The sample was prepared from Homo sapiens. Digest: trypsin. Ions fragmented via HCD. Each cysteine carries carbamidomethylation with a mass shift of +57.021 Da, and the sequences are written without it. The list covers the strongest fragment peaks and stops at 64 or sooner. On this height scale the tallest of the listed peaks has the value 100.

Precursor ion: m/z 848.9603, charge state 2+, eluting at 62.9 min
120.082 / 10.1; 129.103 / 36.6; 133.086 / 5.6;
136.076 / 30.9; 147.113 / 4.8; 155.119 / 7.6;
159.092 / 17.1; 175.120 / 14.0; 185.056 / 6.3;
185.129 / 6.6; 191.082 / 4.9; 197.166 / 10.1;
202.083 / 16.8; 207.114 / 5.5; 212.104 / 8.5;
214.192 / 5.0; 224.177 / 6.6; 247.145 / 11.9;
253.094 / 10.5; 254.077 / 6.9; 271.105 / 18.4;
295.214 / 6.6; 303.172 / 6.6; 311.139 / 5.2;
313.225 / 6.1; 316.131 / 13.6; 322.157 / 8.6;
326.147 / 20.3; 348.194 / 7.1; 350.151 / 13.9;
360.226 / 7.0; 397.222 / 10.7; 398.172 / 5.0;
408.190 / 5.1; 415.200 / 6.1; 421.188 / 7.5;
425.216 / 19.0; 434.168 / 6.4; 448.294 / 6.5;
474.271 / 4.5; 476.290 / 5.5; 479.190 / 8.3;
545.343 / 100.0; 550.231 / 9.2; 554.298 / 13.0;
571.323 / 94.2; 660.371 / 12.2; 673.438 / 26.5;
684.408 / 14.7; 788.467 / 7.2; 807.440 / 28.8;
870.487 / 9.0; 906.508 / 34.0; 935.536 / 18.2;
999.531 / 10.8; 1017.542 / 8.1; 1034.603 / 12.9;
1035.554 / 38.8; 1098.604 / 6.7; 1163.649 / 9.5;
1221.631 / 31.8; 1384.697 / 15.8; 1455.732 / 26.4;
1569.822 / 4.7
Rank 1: KIAYWEVFDGTVIR
Chance of being right: 99%
Error: +4.5 ppm
Intensity explained: 51%
Source protein: Cilia- and flagella-associated protein 52 (CFAP52, Q8N1V2)
Precursor neutral mass: 1695.906 Da
Order not fixed by the main ion series: K1-I2, G10-I13
Fragment matches: 120.082 is imm(F), 136.076 is imm(Y), 159.092 is imm(W), 175.120 is y1, 185.129 is internal-IA, 214.192 is a2, 224.177 is b2-H2O, 247.145 is internal-VF, 295.214 is b3-H2O, 313.225 is b3, 316.131 is internal-WE, 322.157 is internal-YW-CO, 348.194 is internal-IAY, 350.151 is internal-YW, 415.200 is internal-WEV, 421.188 is internal-AYW, 448.294 is a4, 476.290 is b4, 545.343 is y5, 550.231 is internal-AYWE, 660.371 is y6, 807.440 is y7, 906.508 is y8, 1017.542 is y9-H2O, 1035.554 is y9, 1221.631 is y10, 1384.697 is y11, 1455.732 is y12